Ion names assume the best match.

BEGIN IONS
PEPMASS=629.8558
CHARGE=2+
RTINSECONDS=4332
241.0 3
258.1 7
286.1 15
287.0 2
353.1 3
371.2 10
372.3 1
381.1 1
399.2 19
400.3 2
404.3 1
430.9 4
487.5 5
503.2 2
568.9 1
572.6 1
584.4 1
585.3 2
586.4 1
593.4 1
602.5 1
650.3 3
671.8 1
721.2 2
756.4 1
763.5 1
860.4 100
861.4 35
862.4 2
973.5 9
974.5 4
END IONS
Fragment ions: b_3 at 286.1, a_4 at 371.2, b_4 at 399.2, b_4 isotope at 400.3, y_8^2 at 430.9, y_9^2 at 487.5, y_5 at 503.2, y_6 at 650.3, b_7 at 756.4, y_8 at 860.4, y_8 isotope at 861.4, y_9 at 973.5, y_9 isotope at 974.5
Candidate peptides:
* DGIIPLFVEGAK 99%
Chemical formula: C59H95N13O17 | Share of listed intensity explained: 86% | Measured neutral mass: 1257.697 Da | Order not fixed by the main ion series: D1-I3, P5-L6, V8-K12

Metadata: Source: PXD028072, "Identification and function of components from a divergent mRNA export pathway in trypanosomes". In terms of species, the sample is from Trypanosoma cruzi Dm28c. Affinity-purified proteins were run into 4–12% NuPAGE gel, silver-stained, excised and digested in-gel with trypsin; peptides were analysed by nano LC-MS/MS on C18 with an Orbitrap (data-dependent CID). Recorded for this sample: strain: Dm28c; treatment: pull-down bait TcSub2. Enzymatic digestion was performed using trypsin. The data come from LTQ Orbitrap XL ETD. MS2 resolution: low (0.5 m/z tolerance).